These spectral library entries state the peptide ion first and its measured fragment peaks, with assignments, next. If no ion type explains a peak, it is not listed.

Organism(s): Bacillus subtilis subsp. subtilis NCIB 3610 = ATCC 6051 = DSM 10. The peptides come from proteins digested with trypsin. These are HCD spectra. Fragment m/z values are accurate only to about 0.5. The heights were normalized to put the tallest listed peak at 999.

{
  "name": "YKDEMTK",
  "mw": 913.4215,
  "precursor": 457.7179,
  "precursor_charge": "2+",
  "ions": [[230.10, 84, "y2-H2O"], [248.13, 222, "y2"], [275.09, 84, "b2-NH3"], [292.17, 149, "b2"], [376.22, 307, "y6++"], [379.09, 115, "y3 or a3"], [389.15, 23, "b3-H2O"], [407.12, 61, "b3"], [508.12, 157, "y4"], [508.97, 26, "y4 isotope"], [536.24, 32, "b4"], [605.17, 85, "y5-H2O"], [623.13, 999, "y5"], [624.17, 216, "y5 isotope"], [667.19, 31, "b5"], [751.30, 437, "y6"], [752.30, 116, "y6 isotope"], [768.19, 35, "b6"]]
}
Est. probability: 0.99

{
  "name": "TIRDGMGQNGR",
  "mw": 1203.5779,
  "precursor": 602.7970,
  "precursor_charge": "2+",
  "ions": [[215.21, 316, "b2"], [232.18, 162, "y2"], [328.15, 98, "y3-H2O"], [343.08, 90, "a3"], [371.19, 307, "b3"], [456.19, 106, "y4-H2O"], [486.13, 727, "b4"], [487.15, 264, "b4 isotope"], [495.84, 235, "y9++"], [531.17, 265, "y5"], [552.19, 113, "y10++"], [593.66, 274, "precursor-H2O++"], [674.14, 165, "b6"], [719.18, 999, "y7"], [720.26, 188, "y7 isotope"], [731.26, 124, "b7"], [817.29, 147, "y8-NH3"], [831.30, 90, "a8"], [834.27, 627, "y8"], [835.27, 175, "y8 isotope"], [859.33, 194, "b8"], [860.36, 90, "b8 isotope"], [956.31, 124, "b9-NH3"], [973.28, 715, "b9"], [974.39, 215, "b9 isotope"], [1030.33, 210, "b10"]]
}
Est. probability: 0.99

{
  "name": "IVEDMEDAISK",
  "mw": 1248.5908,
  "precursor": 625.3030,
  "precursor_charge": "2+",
  "ions": [[213.14, 266, "b2"], [216.11, 149, "y2-H2O"], [234.14, 999, "y2"], [314.12, 147, "a3"], [347.22, 113, "y3"], [397.23, 130, "y7++"], [418.21, 167, "y4"], [519.23, 630, "y9++"], [533.20, 121, "y5"], [662.26, 103, "y6"], [793.26, 138, "y7"], [908.38, 183, "y8"], [1037.41, 405, "y9"], [1038.47, 124, "y9 isotope"]]
}
Est. probability: 0.99

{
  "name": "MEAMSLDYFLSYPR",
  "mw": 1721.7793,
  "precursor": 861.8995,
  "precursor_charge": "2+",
  "ions": [[233.08, 462, "a2"], [255.15, 172, "y2-NH3"], [261.06, 866, "b2"], [272.15, 380, "y2"], [314.11, 126, "b3-H2O"], [332.16, 999, "b3"], [435.18, 228, "y3"], [436.27, 83, "y3 isotope"], [463.11, 63, "b4"], [522.15, 384, "y4"], [532.12, 81, "b5-H2O"], [617.19, 65, "y5-H2O"], [635.21, 241, "y5 or a6"], [782.28, 223, "y6"], [945.38, 242, "y7"], [1060.42, 283, "y8"], [1173.53, 136, "y9"]]
}
Est. probability: 0.99